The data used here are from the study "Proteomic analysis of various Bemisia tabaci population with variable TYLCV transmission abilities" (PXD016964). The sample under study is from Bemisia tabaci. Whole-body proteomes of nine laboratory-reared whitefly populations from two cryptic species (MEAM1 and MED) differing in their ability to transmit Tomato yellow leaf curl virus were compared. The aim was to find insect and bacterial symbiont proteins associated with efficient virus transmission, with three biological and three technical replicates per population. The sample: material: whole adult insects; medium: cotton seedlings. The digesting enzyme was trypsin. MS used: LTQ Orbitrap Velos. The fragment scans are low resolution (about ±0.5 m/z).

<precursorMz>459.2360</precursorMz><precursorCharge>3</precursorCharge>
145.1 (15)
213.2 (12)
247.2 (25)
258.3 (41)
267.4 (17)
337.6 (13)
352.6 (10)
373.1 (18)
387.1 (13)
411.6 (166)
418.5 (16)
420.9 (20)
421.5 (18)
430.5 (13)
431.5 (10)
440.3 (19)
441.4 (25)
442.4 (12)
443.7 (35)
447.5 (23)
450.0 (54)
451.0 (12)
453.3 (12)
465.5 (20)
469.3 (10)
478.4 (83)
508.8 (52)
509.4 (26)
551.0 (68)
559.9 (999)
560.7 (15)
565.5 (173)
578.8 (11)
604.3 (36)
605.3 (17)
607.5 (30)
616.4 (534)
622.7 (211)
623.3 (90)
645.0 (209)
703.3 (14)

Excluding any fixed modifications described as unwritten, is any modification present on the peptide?
None.

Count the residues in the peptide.
It has 12 residues.

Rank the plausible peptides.
SGIYDHVWGTLK
Confidence: firm, 99%
Also possible: none close

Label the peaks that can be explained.
559.9 → y9^2
616.4 → y10^2
645.0 → y11^2
411.6 → y10^3
478.4 → y8^2
551.0 → y9-18^2
258.3 → b3
604.3 → y5
607.5 → y10-18^2
605.3 → y5 13C

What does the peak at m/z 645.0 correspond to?
The m/z 645.0 peak is y11^2, meaning the last 11 residues (GIYDHVWGTLK), charge 2+.

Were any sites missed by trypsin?
Missed sites: 0.

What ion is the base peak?
The peak at m/z 559.9 is y9^2: the last 9 residues (YDHVWGTLK), charge 2+.